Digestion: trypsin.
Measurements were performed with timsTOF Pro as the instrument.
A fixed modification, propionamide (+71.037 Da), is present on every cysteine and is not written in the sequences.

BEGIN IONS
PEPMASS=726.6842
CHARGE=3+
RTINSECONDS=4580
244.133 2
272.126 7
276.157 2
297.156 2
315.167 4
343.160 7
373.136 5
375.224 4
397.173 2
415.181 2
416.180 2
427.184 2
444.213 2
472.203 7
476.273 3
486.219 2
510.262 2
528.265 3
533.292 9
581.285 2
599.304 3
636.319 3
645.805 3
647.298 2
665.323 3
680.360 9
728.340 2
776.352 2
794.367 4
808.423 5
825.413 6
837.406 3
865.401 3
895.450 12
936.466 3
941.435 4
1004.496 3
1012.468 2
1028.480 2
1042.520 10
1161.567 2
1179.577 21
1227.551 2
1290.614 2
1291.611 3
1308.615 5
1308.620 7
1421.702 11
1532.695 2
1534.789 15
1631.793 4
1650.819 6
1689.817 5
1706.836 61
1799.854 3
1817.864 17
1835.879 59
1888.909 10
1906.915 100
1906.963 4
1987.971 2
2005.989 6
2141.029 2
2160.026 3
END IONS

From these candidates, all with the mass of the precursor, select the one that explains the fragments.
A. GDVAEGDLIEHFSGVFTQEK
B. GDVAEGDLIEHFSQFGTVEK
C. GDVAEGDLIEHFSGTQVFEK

The answer is GDVAEGDLIEHFSQFGTVEK, option B. In terms of matched b and y ions, the counts are 17 for A, 20 for B and 16 for C.

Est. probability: 0.99
Peak annotations: 272.126 [b3] | 276.157 [y2] | 315.167 [a4] | 343.160 [b4] | 373.136 [internal-AEGD] | 375.224 [y3] | 415.181 [internal-DVAE] | 472.203 [b5] | 476.273 [y4] | 533.292 [y5] | 581.285 [y10-H2O++] | 645.805 [y11-H2O++] | 680.360 [y6] | 808.423 [y7] | 825.413 [y14++] | 895.450 [y8] | 1042.520 [y9] | 1161.567 [y10-H2O] | 1179.577 [y10] | 1290.614 [y11-H2O] | 1308.620 [y11] | 1421.702 [y12] | 1534.789 [y13] | 1631.793 [y14-H2O] | 1689.817 [y15-NH3] | 1706.836 [y15] | 1817.864 [y16-H2O] | 1835.879 [y16] | 1888.909 [y17-H2O] | 1906.915 [y17] | 1987.971 [y18-H2O] | 2005.989 [y18]